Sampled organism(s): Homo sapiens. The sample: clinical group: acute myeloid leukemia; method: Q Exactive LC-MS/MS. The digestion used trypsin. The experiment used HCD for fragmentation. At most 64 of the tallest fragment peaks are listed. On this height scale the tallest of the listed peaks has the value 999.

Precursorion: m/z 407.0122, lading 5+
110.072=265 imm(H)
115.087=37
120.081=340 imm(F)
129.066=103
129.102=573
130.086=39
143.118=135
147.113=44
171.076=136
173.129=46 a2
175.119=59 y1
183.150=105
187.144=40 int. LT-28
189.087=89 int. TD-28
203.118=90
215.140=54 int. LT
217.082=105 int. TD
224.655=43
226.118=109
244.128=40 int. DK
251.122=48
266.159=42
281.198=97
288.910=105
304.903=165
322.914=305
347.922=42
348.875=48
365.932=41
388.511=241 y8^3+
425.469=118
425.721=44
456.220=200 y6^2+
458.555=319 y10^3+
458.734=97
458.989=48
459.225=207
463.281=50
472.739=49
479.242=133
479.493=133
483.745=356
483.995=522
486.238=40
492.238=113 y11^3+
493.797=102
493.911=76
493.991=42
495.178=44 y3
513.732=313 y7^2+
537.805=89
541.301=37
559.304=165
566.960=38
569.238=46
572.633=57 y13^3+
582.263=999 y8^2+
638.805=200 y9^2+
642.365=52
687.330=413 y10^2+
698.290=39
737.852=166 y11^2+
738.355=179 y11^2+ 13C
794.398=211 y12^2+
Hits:
#1 VTDKLTPIHDRIFC(cam)C(cam)R	99%
PTMs: carbamidomethylation on C14 and carbamidomethylation on C15 | Monoisotopic mass: 2030.0190 Da | Mass error: +2.8 ppm | Matched intensity: 48% | Bond coverage: 10 of 15 | Neutral mass: 2030.025 Da | Order not fixed by the main ion series: V1-D3, R11-F13